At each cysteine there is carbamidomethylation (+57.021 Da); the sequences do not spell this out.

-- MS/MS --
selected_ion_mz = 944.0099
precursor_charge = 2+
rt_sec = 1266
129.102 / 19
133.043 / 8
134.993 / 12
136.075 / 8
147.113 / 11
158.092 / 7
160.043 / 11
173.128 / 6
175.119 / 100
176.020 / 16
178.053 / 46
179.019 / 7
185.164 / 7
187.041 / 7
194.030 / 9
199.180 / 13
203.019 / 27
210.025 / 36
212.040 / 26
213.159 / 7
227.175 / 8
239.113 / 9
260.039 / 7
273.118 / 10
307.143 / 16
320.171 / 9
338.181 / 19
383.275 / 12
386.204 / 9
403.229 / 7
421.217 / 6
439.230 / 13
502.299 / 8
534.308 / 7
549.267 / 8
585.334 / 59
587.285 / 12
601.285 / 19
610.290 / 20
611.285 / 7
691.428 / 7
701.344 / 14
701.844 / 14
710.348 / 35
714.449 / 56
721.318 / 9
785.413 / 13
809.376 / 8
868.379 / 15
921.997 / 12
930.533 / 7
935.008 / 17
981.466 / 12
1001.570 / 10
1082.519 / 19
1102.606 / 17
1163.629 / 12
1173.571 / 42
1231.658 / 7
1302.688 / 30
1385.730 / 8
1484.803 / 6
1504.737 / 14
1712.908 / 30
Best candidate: ILRSDAETATDLVVLDR
Match confidence: 0.99
PTMs: none
Elemental formula: C80H139N23O29
Share of listed intensity explained: 47%
Backbone bonds with an ion: 9 of 16
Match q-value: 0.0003
Source protein: Endoribonuclease Dicer (Dicer1, Q8R418)
Organism: Mus musculus
Matched peaks: 175.119: y1 | 585.334: b5 | 714.449: y6 | 1173.571: b11 | 1712.908: b16 | 1302.688: y12 | 1102.606: y10 | 935.008: p-H2O++ | 1504.737: y14 | 785.413: b7 | 199.180: a2 | 587.285: b11++ | 383.275: b3 | 273.118: y2-NH3 | 386.204: y3-NH3 | 1385.730: b13 | 502.299: y4 | 227.175: b2 | 1231.658: y11 | 403.229: y3 | 185.164: LV-CO internal | 213.159: LV internal | 158.092: y1-NH3 | 1484.803: b14

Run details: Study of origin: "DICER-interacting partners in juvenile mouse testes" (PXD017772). Sample origin: Mus musculus. Anti-DICER or rabbit IgG immunoprecipitation from 17–18 dpp testis lysate, on-bead trypsin digestion; Easy-nLC1200 C18 nanoLC, 30 min gradient, Q Exactive HF-X data-dependent HCD top10; Mascot/Proteome Discoverer search. Conditions of this sample: material: testis lysate; time: 17-18 days postpartum; treatment: anti-DICER immunoprecipitation; extract: immunoprecipitate, on-bead trypsin digest. Peptides were generated by digestion with trypsin. MS/MS on Q Exactive HF-X, fragmentation by HCD.